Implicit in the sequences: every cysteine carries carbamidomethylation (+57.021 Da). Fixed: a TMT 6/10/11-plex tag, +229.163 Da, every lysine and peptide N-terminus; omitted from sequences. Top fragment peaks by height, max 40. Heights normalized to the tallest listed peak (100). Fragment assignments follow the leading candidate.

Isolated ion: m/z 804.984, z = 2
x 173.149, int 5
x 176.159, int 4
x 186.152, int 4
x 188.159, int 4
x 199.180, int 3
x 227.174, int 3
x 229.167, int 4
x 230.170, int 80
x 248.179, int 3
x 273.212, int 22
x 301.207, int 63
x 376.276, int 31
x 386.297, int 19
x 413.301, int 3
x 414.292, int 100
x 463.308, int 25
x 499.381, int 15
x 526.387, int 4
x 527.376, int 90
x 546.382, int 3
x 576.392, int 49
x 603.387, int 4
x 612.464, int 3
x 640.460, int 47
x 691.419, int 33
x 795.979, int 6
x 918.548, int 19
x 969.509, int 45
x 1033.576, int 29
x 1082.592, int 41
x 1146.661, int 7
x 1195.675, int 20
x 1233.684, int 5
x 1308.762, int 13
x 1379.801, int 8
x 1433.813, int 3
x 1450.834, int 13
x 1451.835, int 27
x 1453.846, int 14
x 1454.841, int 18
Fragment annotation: 376.276 y1 +K; 463.308 y2 +S; 576.392 y3 +L; 691.419 y4 +D; 969.509 y6 +YD; 1082.592 y7 +I; 1195.675 y8 +I; 1308.762 y9 +L; 301.207 b1 +A; 414.292 b2 +L; 527.376 b3 +I; 640.460 b4 +I; 918.548 b6 +YD; 1033.576 b7 +D; 1146.661 b8 +L; 1233.684 b9 +S; 273.212 a1; 386.297 a2; 499.381 a3; 612.464 a4; 795.979 precursor-H2O++; 199.180 int LI-CO; 227.174 int LI; 230.170 cleaved tag
Best hit: ALIIYDDLSK
Estimated confidence: 0.99
Lower-ranked matches: none
PTMs: only the fixed ones | Elemental formula: C69[13C]8H127N13[15N]2O21 | Calculated monoisotopic mass: 1607.9540 Da | Intensity explained: 86% | Bonds covered: 8 of 9 | Measured neutral mass: 1607.953 Da | Specificity: one end was not made by the enzyme | Order not shown by the fragments: Y5-D6

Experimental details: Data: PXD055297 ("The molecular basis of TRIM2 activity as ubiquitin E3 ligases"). The study covers Homo sapiens and Mus musculus. Sample conditions: method: TMT isobaric labelling, high pH reversed-phase fractionation, nanoLC-MS/MS DDA; fraction: fraction 3. For digestion, trypsin was used. Fragmentation by HCD.